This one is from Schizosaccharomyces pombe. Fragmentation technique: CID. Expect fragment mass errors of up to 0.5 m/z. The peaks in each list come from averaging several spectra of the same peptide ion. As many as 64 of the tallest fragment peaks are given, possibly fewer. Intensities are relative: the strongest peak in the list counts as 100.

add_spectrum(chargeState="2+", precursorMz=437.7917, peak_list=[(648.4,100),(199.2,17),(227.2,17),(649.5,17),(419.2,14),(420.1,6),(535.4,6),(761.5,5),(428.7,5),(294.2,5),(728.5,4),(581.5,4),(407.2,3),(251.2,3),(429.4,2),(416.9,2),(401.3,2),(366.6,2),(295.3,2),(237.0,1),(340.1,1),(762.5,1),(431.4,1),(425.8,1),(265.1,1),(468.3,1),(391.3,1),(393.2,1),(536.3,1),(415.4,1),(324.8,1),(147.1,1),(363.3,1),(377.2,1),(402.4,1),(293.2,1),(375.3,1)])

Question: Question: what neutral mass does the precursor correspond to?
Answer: 873.569 Da, i.e. (m/z − 1.00728) × 2.

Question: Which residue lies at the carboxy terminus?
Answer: Lysine, written K.

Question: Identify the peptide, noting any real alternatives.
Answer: LLLQLFK
Conf.: confident
Also possible: none

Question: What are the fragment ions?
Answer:
199.2  a2
227.2  b2
294.2  y2
407.2  y3
535.4  y4
536.3  y4 13C
581.5  b5
648.4  y5
649.5  y5 13C
728.5  b6
761.5  y6
762.5  y6 13C